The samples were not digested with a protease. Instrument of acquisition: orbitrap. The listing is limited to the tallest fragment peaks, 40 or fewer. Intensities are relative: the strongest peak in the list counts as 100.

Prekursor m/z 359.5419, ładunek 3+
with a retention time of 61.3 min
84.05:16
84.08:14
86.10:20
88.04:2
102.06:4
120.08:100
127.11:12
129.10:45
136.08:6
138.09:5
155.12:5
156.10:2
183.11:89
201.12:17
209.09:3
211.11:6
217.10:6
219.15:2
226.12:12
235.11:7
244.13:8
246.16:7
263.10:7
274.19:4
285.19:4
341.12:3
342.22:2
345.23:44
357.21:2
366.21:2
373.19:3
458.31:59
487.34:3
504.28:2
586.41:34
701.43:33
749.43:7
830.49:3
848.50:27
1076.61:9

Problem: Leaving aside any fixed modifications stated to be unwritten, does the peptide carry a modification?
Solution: Modifications to report: none.

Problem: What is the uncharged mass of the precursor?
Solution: 1075.604 Da. Working: subtract the proton mass 1.00728 from the m/z, then multiply by 3.

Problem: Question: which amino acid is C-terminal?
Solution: Valine, V.

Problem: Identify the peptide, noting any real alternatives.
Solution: EVFDKLARV
Est. probability: 99%

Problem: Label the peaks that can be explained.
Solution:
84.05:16 [immonium E-H2O]
84.08:14 [immonium K-NH3]
86.10:20 [immonium L/I]
88.04:2 [immonium D]
102.06:4 [a1]
120.08:100 [immonium F]
127.11:12 [none]
129.10:45 [none]
136.08:6 [none]
138.09:5 [none]
155.12:5 [none]
156.10:2 [none]
183.11:89 [none]
201.12:17 [a2]
209.09:3 [none]
211.11:6 [b2-H2O]
217.10:6 [none]
219.15:2 [none]
226.12:12 [none]
235.11:7 [internal FD-CO]
244.13:8 [internal DK]
246.16:7 [none]
263.10:7 [internal FD]
274.19:4 [y2]
285.19:4 [y5-NH3^2]
341.12:3 [none]
342.22:2 [y6-H2O^2]
345.23:44 [y3]
357.21:2 [internal DKL]
366.21:2 [none]
373.19:3 [none]
458.31:59 [y4]
487.34:3 [none]
504.28:2 [none]
586.41:34 [y5]
701.43:33 [y6]
749.43:7 [none]
830.49:3 [y7-H2O]
848.50:27 [y7]
1076.61:9 [prec]

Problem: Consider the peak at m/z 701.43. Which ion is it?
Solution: That's y6 at m/z 701.43, in other words the last 6 residues (DKLARV), charge 1+.

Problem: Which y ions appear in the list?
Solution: y2, y3, y4, y5, y6 and y7.

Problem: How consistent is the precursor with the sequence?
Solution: Calculated m/z: 359.5415; error: +1.2 ppm.